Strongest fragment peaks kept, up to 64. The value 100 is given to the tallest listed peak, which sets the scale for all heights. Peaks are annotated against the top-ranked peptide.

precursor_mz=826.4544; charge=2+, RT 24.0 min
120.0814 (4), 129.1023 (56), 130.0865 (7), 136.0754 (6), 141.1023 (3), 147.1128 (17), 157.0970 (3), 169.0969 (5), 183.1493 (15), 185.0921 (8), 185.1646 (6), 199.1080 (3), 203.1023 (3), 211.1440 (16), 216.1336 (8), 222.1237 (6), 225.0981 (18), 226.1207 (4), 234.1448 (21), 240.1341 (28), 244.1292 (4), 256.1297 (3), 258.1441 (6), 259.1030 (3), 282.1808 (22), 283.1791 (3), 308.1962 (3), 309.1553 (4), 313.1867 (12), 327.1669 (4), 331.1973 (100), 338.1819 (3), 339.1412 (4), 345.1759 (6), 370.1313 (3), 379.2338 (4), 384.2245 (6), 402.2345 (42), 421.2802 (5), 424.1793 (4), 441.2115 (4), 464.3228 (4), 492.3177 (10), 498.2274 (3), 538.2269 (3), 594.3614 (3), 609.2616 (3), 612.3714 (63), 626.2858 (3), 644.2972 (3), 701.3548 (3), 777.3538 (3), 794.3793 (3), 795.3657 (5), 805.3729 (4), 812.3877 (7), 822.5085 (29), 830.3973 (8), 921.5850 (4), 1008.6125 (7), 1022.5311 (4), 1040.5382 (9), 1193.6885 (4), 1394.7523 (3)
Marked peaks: 147.11 y1 | 234.14 y2 | 331.20 y3 | 402.23 y4 | 612.37 y6 | 822.51 y8 | 921.59 y9 | 1008.61 y10 | 1193.69 y12 | 1394.75 y14 | 258.14 b2 | 345.18 b3 | 644.30 b6 | 830.40 b8 | 1040.54 b10 | 129.10 y1-18 | 130.09 y1-17 | 216.13 y2-18 | 313.19 y3-18 | 384.22 y4-18 | 594.36 y6-18 | 240.13 b2-18 | 327.17 b3-18 | 441.21 b4-18 | 498.23 b5-18 | 626.29 b6-18 | 812.39 b8-18 | 1022.53 b10-18 | 141.10 internal-AP-28 | 157.10 internal-PS-28 | 169.10 internal-AP | 183.15 internal-PI-28 | 185.09 internal-PS | 211.14 internal-PI | 256.13 internal-APS | 259.10 internal-SNG | 282.18 internal-PIA | 308.20 internal-PIP | 379.23 internal-PIAP | 421.28 internal-PIPI | 492.32 internal-PIPIA
Peptide call: EKSNGQSVPIPIAPSK
Confidence: near certain, 99%
Mods: none
Molecular formula: C72H122N20O24
Theoretical neutral mass: 1650.8941 Da
Precursor mass error: +0.1 ppm
Share of listed intensity explained: 85%
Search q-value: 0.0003
Protein match: Ribosomal protein L24 (AA0117_g412, A0A177DU06)
Protein positions: 88-103

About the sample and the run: Conditions of this sample: organism: Alternaria alternata; material: resting conidia. Digestion protease: trypsin. Data acquired on Q Exactive.